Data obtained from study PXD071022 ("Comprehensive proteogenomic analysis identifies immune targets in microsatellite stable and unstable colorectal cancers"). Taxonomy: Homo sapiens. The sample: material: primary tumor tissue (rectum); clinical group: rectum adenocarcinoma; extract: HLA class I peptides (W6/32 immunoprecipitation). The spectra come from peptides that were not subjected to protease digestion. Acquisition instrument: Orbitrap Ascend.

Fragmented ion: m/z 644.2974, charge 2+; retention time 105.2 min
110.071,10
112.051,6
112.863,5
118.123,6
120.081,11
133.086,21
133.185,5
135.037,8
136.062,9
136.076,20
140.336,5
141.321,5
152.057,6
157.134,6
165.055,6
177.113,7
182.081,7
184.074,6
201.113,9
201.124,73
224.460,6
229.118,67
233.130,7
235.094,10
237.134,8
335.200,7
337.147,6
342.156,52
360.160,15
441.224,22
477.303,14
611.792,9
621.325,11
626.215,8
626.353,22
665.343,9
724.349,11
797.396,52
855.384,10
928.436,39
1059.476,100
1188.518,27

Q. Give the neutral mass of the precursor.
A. M = (m/z − 1.00728) × 2 = 1286.580 Da.

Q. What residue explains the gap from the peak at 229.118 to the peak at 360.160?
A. The interval measures 131.042 and matches methionine (M), residue mass 131.040.

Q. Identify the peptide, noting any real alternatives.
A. VEMMDQIVHW
Confidence in the match: 99%
Other contenders: -

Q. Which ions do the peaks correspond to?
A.
mz,ion
342.156,y2
441.224,y3
797.396,y6
928.436,y7
1059.476,y8
1188.518,y9
229.118,b2
360.160,b3
665.343,y5-17
201.124,a2
237.134,int. VH
110.071,imm. H

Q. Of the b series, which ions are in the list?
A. b2 and b3.

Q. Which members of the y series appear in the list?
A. y2, y3, y6, y7, y8 and y9.